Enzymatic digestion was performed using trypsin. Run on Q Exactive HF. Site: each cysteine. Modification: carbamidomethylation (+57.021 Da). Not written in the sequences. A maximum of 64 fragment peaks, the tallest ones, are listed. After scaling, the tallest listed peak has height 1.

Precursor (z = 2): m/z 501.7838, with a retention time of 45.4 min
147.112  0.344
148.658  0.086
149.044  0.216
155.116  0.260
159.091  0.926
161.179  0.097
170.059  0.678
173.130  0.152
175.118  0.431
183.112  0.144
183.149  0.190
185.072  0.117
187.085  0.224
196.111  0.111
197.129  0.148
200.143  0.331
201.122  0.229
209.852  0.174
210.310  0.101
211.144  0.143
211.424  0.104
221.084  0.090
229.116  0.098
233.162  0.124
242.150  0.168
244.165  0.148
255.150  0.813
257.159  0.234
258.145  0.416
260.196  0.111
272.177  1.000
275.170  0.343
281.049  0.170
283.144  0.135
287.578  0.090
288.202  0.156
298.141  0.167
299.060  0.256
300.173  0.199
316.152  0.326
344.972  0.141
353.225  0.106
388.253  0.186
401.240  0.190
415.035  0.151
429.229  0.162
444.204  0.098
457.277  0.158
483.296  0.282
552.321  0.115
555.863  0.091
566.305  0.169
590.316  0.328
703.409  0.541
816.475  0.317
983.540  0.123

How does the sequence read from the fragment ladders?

The 2+ precursor ion, m/z 501.7838, has neutral mass 1001.553 Da.

We read the y series from the C-terminus, starting from water plus a proton (19.018):
y1 147.112: +128.094 = K
y2 275.170: +128.058 = Q
y3 388.253: +113.083 = L/I
y5 590.316: +202.063 = perhaps A + M, or D + S (order unknown)
y6 703.409: +113.093 = L/I
y7 816.475: +113.066 = L/I
End of the y ladder to MH+: 186.09 = W

What the steps support is WLL[202.063]LQK; they leave the rest open. Leu and Ile weigh the same, so both are written L.

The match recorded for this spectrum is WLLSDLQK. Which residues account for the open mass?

202.063: SD, 202.059 by calculation
Whole peptide: calculated 1001.555 Da, measured 1001.553.

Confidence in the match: 0.99
Interpreted peaks:
  147.112 y_1
  275.170 y_2
  388.253 y_3
  590.316 y_5
  703.409 y_6
  816.475 y_7
  300.173 b_2
  257.159 y_2-H2O
  258.145 y_2-NH3
  272.177 a_2
  298.141 int. LSD-H2O
  316.152 int. LSD
  444.204 int. SDLQ
  159.091 imm(W)